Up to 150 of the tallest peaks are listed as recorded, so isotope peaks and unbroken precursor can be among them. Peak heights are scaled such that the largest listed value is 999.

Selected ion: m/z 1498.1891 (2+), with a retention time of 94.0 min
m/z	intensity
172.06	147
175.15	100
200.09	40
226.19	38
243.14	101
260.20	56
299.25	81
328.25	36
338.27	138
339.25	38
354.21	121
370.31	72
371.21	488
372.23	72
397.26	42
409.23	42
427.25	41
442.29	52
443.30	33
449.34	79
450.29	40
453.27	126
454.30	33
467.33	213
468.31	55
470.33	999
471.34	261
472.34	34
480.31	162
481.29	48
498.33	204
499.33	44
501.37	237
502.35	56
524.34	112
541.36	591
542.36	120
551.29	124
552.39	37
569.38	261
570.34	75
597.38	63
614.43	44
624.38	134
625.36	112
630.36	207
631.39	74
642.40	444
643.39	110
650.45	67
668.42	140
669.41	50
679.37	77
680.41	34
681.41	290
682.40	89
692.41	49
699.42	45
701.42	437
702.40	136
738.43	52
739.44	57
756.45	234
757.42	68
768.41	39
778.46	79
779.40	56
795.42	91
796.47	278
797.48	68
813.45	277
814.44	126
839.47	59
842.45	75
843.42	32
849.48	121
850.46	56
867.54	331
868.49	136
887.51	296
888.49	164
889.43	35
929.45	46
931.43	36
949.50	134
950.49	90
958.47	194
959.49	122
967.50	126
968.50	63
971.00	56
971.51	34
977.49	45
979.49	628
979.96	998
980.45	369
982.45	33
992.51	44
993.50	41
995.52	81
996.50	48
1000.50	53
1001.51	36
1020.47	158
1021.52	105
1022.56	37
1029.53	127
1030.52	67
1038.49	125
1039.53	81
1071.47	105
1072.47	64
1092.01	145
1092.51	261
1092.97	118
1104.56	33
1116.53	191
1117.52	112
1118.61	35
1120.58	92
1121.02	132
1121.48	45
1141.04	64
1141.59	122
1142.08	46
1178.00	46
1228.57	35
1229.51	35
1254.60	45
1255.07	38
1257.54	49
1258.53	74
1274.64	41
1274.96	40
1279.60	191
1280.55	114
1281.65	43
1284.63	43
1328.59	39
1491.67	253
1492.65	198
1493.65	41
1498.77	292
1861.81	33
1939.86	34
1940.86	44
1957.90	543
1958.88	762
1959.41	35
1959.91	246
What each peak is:
172.06  b1
175.15  y1
226.19  b2-NH3
243.14  b2
338.27  y2
354.21  b3-NH3
371.21  b3
372.23  b3 iso1
442.29  a4
453.27  b4-NH3
454.30  b4-NH3 iso1
470.33  b4
471.34  b4 iso1
501.37  y3
502.35  y3 iso1
524.34  b5-NH3
541.36  b5
542.36  b5 iso1
614.43  a6
624.38  b6-H2O
630.36  y4
631.39  y4 iso1
642.40  b6
643.39  b6 iso1
681.41  b7-H2O
699.42  b7
701.42  y5
702.40  y5 iso1
738.43  b8-H2O
739.44  b8-NH3
756.45  b8
757.42  b8 iso1
795.42  b9-H2O
796.47  b9-NH3
797.48  b9-NH3 iso1
813.45  b9
814.44  b9 iso1
887.51  y6
888.49  y6 iso1
949.50  b11-H2O
958.47  y7
959.49  y7 iso1
967.50  b11
968.50  b11 iso1
979.49  y17 2+
1020.47  b12-H2O
1029.53  y8
1030.52  y8 iso1
1038.49  b12
1039.53  b12 iso1
1092.01  y20 2+
1116.53  y9
1120.58  y21 2+
1279.60  y10
1280.55  y10 iso1
1491.67  y12
1492.65  y12 iso1
1939.86  y17-H2O
1957.90  y17
1958.88  y17 iso1
Plausible peptides:
1) (+43.01)-QAQVATGGGPGAPPGSQPDYSAAWAEYYR [highly likely, 90%]
Molecular formula: C132H187N37O44
Monoisotopic mass: 2994.3533 Da
Precursor mass error: +3.5 ppm
Matched intensity: 59%
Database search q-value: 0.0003
Protein: Far upstream element-binding protein 2 (KHSRP, Q92945)
Residues: 655-683
Taxon: Homo sapiens
Order not shown by the fragments: P10-G11, P13-Q17, P18-D19

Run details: The sample material stems from Homo sapiens. Proteins were subjected to digestion with trypsin. Instrument: Orbitrap Fusion Lumos (fragmentation by HCD). The fragment scans are low resolution (about ±0.5 m/z).